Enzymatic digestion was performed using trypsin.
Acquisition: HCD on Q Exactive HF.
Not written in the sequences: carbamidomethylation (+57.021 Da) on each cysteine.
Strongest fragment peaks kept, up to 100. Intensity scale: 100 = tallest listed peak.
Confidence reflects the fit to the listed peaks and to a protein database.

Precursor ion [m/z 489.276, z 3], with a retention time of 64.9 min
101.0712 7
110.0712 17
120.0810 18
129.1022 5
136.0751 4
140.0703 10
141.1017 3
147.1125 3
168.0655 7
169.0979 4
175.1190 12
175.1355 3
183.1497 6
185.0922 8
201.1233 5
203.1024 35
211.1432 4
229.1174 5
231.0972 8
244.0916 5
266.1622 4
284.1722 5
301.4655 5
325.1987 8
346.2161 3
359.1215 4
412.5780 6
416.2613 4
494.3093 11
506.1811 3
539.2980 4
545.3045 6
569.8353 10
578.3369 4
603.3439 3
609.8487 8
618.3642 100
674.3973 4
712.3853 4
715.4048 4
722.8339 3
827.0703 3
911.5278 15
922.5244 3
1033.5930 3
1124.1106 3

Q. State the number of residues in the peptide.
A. Residues: 13.

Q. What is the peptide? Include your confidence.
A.
1. TEPARPVGLEQLR	0.99

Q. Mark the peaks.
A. Q immonium (101.0712) | int. PA-28 (141.1017) | int. PA (169.0979) | y1 (175.1190) | a2 (203.1024) | b2 (231.0972) | int. PAR (325.1987) | y11(3+) (412.5780) | y3 (416.2613) | y4 (545.3045) | y10(2+) (569.8353) | int. PARPVG (578.3369) | y11-17(2+) (609.8487) | y11(2+) (618.3642) | y6 (715.4048) | y8 (911.5278)